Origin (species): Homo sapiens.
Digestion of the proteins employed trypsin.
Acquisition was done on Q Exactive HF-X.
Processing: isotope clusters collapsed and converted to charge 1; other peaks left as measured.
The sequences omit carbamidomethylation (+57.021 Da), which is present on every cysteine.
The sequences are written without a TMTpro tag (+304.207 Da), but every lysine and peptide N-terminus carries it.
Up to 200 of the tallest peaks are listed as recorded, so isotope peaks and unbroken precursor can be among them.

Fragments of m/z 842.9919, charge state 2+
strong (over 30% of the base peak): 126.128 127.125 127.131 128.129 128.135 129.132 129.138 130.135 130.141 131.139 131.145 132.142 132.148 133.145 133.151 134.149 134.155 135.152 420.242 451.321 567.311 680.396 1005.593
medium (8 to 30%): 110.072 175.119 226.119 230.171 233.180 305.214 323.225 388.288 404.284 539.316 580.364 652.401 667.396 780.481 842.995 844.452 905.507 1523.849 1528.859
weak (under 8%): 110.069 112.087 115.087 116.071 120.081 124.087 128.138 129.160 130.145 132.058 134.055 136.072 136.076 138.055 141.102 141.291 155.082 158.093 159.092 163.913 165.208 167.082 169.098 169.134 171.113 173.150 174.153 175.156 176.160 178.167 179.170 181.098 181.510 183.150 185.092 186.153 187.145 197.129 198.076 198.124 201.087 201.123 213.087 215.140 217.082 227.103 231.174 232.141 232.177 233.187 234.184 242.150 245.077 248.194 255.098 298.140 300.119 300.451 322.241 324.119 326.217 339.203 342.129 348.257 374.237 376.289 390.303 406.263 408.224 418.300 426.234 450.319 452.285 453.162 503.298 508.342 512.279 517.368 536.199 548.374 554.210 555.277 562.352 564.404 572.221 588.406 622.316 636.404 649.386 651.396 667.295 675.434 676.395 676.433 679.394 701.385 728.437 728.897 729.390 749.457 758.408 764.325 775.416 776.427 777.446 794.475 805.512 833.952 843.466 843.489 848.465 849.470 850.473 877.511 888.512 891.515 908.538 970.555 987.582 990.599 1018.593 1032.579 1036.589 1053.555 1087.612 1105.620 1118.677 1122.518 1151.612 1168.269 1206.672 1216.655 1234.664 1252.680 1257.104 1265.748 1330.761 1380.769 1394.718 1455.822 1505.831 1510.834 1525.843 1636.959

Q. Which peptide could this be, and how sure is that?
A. DFLPQLSEK (almost certain)

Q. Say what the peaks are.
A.
120.081: imm F
126.128: tag reporter
127.125: tag reporter
127.131: tag reporter
128.129: tag reporter
128.135: tag reporter
128.138: tag reporter
129.132: tag reporter
129.138: tag reporter
130.135: tag reporter
130.141: tag reporter
130.145: tag reporter
131.139: tag reporter
131.145: tag reporter
132.142: tag reporter
132.148: tag reporter
133.145: tag reporter
133.151: tag reporter
134.149: tag reporter
134.155: tag reporter
135.152: tag reporter
198.124: int PQ-CO
201.123: int LS
217.082: int SE
226.119: int PQ
242.150: int QL
305.214: intact tag
339.203: int LPQ
420.242: b1
426.234: int PQLS
451.321: y1
452.285: int LPQL
503.298: y6++
539.316: a2
555.277: int PQLSE
562.352: y2-H2O
567.311: b2
580.364: y2
649.386: y3-H2O
652.401: a3
667.396: y3
680.396: b3
749.457: a4
777.446: b4
780.481: y4
842.995: p++
877.511: a5
891.515: y5-NH3
905.507: b5
908.538: y5
987.582: y6-H2O
990.599: a6
1005.593: y6
1018.593: b6
1087.612: b7-H2O
1105.620: b7
1118.677: y7
1206.672: a8
1216.655: b8-H2O
1234.664: b8
1265.748: y8